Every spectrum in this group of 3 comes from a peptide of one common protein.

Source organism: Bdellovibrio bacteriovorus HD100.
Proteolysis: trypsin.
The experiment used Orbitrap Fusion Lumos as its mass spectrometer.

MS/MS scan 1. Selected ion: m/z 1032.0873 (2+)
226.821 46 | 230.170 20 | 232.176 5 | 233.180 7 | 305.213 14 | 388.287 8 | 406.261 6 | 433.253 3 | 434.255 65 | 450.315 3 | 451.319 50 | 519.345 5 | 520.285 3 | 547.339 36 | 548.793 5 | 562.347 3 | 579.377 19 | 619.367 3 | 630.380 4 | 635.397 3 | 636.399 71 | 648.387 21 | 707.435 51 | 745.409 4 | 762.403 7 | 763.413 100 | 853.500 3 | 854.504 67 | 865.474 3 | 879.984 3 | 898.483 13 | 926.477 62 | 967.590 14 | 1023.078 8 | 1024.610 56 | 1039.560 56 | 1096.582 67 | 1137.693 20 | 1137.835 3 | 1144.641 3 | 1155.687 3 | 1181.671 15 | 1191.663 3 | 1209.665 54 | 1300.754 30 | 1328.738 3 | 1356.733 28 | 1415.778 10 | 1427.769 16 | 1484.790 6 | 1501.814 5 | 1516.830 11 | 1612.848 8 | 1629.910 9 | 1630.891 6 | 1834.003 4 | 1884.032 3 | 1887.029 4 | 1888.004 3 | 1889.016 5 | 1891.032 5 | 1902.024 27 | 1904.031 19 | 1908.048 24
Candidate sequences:
#1 (+304.21)-ELTDYLGIFAGQK(+304.21): 99%
Annotated peaks: b4 763.413; y3 636.399; y5 854.504; b7 1096.582; b1 434.255; b5 926.477; y7 1024.610; b6 1039.560; b8 1209.665; y4 707.435; y1 451.319; b2 547.339; y9 1300.754; b9 1356.733; b3 648.387; y8 1137.693; y2 579.377; b10 1427.769; a8 1181.671; intact tag 305.213; y6 967.590; a5 898.483; y11 1516.830; y10 1415.778; y12 1629.910; b12 1612.848; prec-H2O 2+ 1023.078; a1 406.261; b11 1484.790; a2 519.345; b3-H2O 630.380; b4-H2O 745.409; y3-NH3 619.367; a9 1328.738; y2-NH3 562.347; b8-H2O 1191.663

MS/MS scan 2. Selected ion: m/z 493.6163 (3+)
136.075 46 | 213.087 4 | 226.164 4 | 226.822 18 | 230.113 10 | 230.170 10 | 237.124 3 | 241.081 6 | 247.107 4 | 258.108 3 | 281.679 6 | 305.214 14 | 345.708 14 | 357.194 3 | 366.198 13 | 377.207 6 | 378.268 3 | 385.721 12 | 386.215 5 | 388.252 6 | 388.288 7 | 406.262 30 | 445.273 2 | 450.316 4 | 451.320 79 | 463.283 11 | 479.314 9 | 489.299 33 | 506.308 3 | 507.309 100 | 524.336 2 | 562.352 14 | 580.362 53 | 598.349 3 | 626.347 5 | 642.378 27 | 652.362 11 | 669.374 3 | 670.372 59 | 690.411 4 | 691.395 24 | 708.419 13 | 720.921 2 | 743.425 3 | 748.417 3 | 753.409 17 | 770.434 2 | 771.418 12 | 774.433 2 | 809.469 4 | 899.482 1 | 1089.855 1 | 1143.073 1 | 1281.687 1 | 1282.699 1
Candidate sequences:
#1 (+304.21)-TTYTQEK(+304.21): 99%
Annotated peaks: b2 507.309; y1 451.320; b3 670.372; y2 580.362; imm(Y) 136.075; b2-H2O 489.299; b1 406.262; a3 642.378; y3-NH3 691.395; b4-H2O 753.409; y3-H2O 2+ 345.708; y2-H2O 562.352; intact tag 305.214; y3 708.419; b4 771.418; b3-H2O 652.362; int(TQ) 230.113; a2 479.314; y2-H2O 2+ 281.679; y1 2+ 226.164; y3-H2O 690.411; y4 809.469; int(QE) 258.108; a4 743.425; a1 378.268; b5 899.482

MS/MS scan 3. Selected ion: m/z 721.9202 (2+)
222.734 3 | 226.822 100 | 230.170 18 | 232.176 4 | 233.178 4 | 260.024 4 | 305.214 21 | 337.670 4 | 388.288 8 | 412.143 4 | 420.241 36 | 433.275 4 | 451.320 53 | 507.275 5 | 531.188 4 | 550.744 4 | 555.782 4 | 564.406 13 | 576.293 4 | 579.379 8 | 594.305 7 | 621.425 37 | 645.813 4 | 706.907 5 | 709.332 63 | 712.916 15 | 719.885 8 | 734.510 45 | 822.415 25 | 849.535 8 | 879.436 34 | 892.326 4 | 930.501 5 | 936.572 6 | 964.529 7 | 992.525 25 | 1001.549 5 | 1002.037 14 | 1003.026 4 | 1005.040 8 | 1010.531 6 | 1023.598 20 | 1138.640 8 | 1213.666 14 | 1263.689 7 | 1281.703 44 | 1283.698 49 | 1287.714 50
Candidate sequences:
#1 (+304.21)-DSSDLGLK(+304.21): 99%
Annotated peaks: b4 709.332; y1 451.320; y4 734.510; y3 621.425; b1 420.241; b6 879.436; b7 992.525; b5 822.415; intact tag 305.214; y7 1023.598; prec-H2O 2+ 712.916; y2 564.406; y5 849.535; b3 594.305; a7 964.529; y6 936.572; b2 507.275; b3-H2O 576.293

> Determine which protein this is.
YdiY protein (ydiY, Q6MRC5).

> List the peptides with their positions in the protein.
TTYTQEK (52-58), ELTDYLGIFAGQK (90-102), DSSDLGLK (115-122).

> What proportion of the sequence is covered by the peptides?
covered=28; length=238 residues; coverage=12%